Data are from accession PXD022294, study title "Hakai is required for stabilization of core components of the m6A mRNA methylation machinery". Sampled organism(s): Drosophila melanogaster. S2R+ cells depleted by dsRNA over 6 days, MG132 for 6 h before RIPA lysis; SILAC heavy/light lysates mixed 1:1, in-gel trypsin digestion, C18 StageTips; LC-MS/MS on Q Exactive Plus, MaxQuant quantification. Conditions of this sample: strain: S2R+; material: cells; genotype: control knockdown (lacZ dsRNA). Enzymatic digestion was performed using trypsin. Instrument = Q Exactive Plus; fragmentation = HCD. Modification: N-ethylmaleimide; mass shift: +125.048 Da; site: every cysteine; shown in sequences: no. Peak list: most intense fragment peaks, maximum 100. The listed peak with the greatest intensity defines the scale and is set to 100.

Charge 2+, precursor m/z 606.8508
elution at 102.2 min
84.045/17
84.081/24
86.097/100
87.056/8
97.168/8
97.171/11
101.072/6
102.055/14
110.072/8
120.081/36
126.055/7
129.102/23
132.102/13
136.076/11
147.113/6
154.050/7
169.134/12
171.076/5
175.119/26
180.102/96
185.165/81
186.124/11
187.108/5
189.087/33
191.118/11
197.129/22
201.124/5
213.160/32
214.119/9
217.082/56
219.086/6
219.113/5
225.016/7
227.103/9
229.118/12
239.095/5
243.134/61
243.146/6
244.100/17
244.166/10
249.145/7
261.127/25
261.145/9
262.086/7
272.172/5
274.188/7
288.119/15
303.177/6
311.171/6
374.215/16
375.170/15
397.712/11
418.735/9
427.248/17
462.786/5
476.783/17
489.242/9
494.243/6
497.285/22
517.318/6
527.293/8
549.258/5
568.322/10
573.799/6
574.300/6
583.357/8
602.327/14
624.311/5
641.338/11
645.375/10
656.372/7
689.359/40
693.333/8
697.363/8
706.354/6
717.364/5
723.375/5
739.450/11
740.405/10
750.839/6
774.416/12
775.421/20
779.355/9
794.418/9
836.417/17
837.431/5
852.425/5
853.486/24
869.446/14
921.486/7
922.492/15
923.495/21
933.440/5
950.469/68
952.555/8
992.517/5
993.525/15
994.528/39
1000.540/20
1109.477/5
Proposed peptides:
- VINKQGVNVEL | near certain
Chemical formula: C53H93N15O17 | Theoretical neutral mass: 1211.6874 Da | Precursor error: -0.3 ppm | Bond coverage: 6 of 10 | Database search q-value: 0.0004 | Taxon: Drosophila melanogaster | Observed mass: 1211.687 Da | Order not fixed by the main ion series: V1-I2, N3-Q5, G6-V7
Ions assigned: 84.045 (imm. E-H2O), 84.081 (imm. K-NH3), 86.097 (imm. L/I), 87.056 (imm. N), 101.072 (imm. Q), 102.055 (imm. E), 132.102 (y1+), 185.165 (a2+), 213.160 (b2+), 243.134 (y2-H2O+), 261.145 (y2+), 418.735 (b8-NH3++), 427.248 (b8++), 476.783 (b9++), 583.357 (b5+), 739.450 (b7+), 853.486 (b8+), 952.555 (b9+), 1000.540 (y9+)